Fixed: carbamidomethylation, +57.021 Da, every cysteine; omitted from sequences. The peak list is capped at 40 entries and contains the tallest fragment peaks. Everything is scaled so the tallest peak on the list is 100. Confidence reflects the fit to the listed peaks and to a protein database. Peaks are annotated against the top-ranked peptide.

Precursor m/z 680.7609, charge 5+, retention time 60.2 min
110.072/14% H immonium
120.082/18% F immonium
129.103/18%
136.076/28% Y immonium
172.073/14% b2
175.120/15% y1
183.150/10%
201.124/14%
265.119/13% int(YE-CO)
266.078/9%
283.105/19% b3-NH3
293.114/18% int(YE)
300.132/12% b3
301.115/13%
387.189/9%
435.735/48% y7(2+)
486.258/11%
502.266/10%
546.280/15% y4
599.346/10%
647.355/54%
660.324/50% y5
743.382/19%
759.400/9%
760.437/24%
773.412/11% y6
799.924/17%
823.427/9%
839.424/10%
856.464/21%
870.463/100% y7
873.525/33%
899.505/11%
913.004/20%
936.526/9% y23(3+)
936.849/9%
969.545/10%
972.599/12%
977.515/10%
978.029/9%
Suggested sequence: NGQYELIIQLHEKEQHVQDIIPINSHFR picked at isotope +1
ID confidence: 0.80
Neutral mass: 3398.768 Da (M+1 peak)
Likely co-fragmented peptide: SLGEVLLPVFER/2 at m/z 679.89, with b2 201.124, b4 387.189, b5 486.258, b6 599.346, y5 647.355, y6 760.437, y7 873.525, y8 972.599

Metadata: In terms of species, the sample is from Homo sapiens. Digested with trypsin. Frag. method: HCD.